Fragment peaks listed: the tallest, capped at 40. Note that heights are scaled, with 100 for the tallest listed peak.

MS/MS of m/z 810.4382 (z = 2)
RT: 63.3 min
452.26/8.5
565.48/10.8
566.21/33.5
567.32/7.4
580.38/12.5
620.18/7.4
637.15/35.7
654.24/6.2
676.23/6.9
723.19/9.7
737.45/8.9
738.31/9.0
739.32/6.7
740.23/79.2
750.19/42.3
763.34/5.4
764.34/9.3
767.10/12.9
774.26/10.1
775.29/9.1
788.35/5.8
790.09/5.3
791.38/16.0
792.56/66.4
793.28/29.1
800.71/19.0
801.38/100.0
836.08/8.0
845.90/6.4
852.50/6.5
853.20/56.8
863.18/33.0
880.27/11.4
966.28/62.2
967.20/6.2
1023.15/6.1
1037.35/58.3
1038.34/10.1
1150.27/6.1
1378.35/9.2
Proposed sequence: QLNNLALLC(cam)QNQGK(+6)
Confidence: 0.99
Calculated mass: 1618.8557 Da; Matched intensity: 68%; Bond coverage: 6 of 13; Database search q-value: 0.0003; Observed mass: 1618.862 Da; Order not shown by the fragments: Q1-L2, N3-L5, Q10-K14
Ion assignments:
801.38 precursor-H2O++
740.23 y6
966.28 y8
1037.35 y9
853.20 y7
750.19 b7-NH3
637.15 b6-NH3
566.21 b5-NH3
767.10 b7
580.38 y5
880.27 b8
1038.34 y9 isotope
723.19 y6-NH3
1378.35 y12
452.26 y4 or b4-H2O
836.08 y7-NH3
567.32 b5-NH3 isotope
967.20 y8 isotope
654.24 b6
1023.15 b9-NH3

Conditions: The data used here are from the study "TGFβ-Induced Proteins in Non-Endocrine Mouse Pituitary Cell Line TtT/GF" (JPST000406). Source organism: Mus musculus. Sample conditions: strain: TtT/GF; material: cultured cells; silac mix: vehicle (light) and SB431542 TGFβ receptor I inhibitor (heavy); fraction: fraction 22. The digesting enzyme was trypsin. The data come from LTQ Orbitrap. Fragment tolerance: 0.5 m/z.